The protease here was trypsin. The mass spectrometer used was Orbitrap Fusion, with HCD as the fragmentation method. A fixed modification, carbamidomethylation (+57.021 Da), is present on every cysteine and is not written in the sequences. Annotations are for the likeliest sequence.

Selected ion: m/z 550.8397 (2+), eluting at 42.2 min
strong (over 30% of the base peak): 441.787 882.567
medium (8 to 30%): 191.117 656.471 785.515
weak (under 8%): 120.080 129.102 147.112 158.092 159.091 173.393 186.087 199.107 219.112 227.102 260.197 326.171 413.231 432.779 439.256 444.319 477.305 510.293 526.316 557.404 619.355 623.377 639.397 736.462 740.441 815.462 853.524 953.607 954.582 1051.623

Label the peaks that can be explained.
immonium F = 120.080; y1-H2O+ = 129.102; y1+ = 147.112; a2+ = 191.117; PE-CO internal = 199.107; b2+ = 219.112; PE internal = 227.102; y2+ = 260.197; PEV internal = 326.171; y8-H2O++ = 432.779; PEVI internal = 439.256; y8++ = 441.787; y4+ = 444.319; y9++ = 477.305; PEVIA internal = 510.293; y5+ = 557.404; PEVIAL internal = 623.377; y6+ = 656.471; y7+ = 785.515; y8+ = 882.567; y9+ = 953.607

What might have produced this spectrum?
FAPEVIALLK
Posterior probability: 0.99

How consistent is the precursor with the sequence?
The theoretical value, m/z 550.8393, yields a relative error of +0.6 ppm.

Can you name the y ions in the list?
y1, y2, y4, y5, y6, y7, y8 and y9.

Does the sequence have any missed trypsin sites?
None.